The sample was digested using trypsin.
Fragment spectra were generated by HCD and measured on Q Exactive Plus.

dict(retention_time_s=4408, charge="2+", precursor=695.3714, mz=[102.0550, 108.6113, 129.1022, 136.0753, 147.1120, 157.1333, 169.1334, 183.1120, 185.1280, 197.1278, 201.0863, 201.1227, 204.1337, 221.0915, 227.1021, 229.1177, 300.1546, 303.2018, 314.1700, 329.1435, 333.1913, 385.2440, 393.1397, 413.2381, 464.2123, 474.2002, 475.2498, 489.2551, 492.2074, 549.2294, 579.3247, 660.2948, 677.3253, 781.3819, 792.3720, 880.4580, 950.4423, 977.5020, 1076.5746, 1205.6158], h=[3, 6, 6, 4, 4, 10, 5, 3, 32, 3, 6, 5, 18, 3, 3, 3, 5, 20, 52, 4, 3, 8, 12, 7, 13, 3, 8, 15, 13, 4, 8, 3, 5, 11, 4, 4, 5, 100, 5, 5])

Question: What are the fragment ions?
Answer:
| m/z | ion |
|---|---|
| 136.0753 | Imm-Y |
| 157.1333 | a2 |
| 169.1334 | VP-CO internal |
| 185.1280 | b2 |
| 197.1278 | VP internal |
| 201.0863 | AQ[Deamidated] internal |
| 201.1227 | Q[Deamidated]V-CO internal |
| 229.1177 | Q[Deamidated]V internal |
| 300.1546 | AQ[Deamidated]V internal |
| 314.1700 | b3 |
| 385.2440 | a4 |
| 413.2381 | b4 |
| 489.2551 | y9++ |
| 579.3247 | y5 |
| 677.3253 | y6-NH3 |
| 781.3819 | y7 |
| 880.4580 | y8 |
| 977.5020 | y9 |
| 1076.5746 | y10 |
| 1205.6158 | y11 |

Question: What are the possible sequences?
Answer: IAQ[Deamidated]VPVSDAYLGR
P(correct): 99%
Alternative assignments: -

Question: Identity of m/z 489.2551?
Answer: The ion observed at m/z 489.2551 is y9++. It represents the last 9 residues (PVSDAYLGR), charge 2+.

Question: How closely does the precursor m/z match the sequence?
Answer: That is an error of -1.2 ppm, since the calculated m/z is 695.3723.